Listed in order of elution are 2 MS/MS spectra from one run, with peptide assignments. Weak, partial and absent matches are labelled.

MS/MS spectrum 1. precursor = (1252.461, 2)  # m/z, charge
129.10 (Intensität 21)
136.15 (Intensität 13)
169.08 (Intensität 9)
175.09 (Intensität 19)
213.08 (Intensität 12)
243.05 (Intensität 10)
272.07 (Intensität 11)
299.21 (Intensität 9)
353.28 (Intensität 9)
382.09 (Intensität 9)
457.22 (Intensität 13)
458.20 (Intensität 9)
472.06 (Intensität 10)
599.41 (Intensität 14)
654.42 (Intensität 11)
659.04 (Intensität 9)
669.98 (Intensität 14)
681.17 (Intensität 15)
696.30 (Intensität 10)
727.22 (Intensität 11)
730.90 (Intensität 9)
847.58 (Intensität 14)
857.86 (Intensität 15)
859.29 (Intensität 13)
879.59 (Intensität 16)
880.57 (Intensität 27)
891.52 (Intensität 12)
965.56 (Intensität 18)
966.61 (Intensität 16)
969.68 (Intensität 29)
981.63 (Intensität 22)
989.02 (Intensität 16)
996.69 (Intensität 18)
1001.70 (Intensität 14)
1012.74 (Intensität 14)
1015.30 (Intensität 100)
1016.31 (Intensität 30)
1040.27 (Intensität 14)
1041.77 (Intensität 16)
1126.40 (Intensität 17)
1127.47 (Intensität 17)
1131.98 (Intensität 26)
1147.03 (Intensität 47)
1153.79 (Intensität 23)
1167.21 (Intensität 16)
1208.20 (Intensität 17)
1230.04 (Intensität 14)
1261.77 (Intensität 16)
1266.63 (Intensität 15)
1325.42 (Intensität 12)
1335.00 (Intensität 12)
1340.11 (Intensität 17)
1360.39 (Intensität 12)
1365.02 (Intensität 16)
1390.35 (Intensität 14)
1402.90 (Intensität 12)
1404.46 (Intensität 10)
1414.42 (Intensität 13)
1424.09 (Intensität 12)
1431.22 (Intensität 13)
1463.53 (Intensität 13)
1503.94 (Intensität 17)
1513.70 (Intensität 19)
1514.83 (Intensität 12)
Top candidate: none found
Neutral mass: 2502.907 Da

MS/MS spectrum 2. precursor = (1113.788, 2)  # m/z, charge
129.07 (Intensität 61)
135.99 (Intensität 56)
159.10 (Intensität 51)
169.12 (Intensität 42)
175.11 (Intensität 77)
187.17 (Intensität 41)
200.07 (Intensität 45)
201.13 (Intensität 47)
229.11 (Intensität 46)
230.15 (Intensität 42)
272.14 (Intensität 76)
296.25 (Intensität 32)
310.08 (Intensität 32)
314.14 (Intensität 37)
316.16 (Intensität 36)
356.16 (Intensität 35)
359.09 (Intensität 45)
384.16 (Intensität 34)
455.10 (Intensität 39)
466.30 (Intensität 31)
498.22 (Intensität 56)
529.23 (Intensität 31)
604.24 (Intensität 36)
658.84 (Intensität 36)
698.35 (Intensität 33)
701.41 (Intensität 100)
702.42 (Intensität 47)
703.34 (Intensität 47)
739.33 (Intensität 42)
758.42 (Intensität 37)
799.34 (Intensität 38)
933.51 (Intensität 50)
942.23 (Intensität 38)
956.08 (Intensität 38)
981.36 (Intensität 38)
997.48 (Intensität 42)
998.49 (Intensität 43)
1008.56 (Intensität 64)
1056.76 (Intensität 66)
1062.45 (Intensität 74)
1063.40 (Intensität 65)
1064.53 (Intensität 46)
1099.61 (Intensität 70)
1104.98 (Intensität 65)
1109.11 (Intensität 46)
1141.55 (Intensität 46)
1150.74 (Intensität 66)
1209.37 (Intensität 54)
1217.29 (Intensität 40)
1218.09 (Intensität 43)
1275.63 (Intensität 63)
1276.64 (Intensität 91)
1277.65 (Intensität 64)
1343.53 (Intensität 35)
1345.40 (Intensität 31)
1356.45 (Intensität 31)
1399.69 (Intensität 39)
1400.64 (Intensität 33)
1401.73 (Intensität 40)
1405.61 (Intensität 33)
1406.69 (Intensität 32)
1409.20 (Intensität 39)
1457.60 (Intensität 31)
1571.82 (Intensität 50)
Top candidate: unidentified
Neutral mass: 2225.561 Da

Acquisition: The digesting enzyme was trypsin. Tandem mass spectra were obtained on Orbitrap Fusion by means of HCD fragmentation. Fragment masses are of low resolution, good to about 0.5 m/z.